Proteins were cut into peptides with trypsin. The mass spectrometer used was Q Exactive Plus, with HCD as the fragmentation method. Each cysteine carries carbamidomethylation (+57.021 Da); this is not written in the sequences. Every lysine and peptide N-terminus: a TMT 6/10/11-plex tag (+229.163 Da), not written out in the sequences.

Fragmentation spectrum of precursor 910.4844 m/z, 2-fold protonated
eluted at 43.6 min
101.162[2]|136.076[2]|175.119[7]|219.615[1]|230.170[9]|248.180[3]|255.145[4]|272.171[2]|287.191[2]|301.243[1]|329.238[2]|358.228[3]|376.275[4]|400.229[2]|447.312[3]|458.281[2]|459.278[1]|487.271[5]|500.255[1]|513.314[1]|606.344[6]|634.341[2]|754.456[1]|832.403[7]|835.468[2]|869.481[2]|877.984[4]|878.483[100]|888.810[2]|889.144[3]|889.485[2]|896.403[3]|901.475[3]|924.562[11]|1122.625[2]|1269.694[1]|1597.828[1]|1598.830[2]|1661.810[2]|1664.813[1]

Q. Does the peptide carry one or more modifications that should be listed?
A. Yes, oxidation on M5.

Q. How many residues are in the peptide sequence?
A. Peptide length = 15 residues.

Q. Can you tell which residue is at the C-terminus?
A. Residue: arginine (R).

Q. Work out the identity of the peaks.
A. 175.119 [y1 +R], 272.171 [y2 +P], 400.229 [y4 +GA], 513.314 [y5 +I], 754.456 [y7 +LQ], 924.562 [y9 +GI], 287.191 [b1 +G], 358.228 [b2 +A], 487.271 [b3 +E], 634.341 [b4 +F], 896.403 [b6 +M(ox)D], 255.145 [y2-NH3], 1122.625 [y11-CH4SO], 1269.694 [y12-CH4SO], 832.403 [b6-CH4SO], 459.278 [a3], 606.344 [a4], 878.483 [prec-CH4SO(2+)], 901.475 [prec-H2O(2+)], 230.170 [intact tag]

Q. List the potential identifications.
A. GAEFM(ox)DGILQIGAPR, 99%

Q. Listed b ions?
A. b1, b2, b3, b4 and b6.